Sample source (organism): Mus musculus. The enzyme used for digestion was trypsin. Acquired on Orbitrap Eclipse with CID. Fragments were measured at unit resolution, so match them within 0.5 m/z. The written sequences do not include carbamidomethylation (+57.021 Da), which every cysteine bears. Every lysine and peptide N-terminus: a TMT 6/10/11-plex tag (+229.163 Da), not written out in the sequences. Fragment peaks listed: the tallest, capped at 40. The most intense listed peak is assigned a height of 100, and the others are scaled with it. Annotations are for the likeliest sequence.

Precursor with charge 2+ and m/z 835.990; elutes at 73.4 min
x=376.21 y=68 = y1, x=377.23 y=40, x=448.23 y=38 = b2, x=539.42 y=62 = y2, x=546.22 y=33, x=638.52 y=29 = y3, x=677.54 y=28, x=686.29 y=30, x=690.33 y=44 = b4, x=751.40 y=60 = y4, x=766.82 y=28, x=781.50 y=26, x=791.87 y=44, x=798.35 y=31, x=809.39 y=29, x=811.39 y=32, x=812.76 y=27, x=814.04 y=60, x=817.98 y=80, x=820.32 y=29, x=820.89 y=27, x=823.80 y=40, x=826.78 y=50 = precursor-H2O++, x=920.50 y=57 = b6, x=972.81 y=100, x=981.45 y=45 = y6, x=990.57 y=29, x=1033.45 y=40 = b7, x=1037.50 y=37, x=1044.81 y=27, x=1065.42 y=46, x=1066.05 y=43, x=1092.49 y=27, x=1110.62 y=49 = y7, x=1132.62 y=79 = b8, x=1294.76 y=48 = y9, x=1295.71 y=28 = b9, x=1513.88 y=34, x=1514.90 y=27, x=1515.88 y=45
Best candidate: FAIETELVYK
Confidence: very high, 99%
Next best: none in contention
Share of listed intensity explained: 41%; From protein: ATPase MORC2A (Morc2a, Q69ZX6); Protein's organism: Mus musculus; Neutral mass: 1669.965 Da; Order taken from the database: T5-E6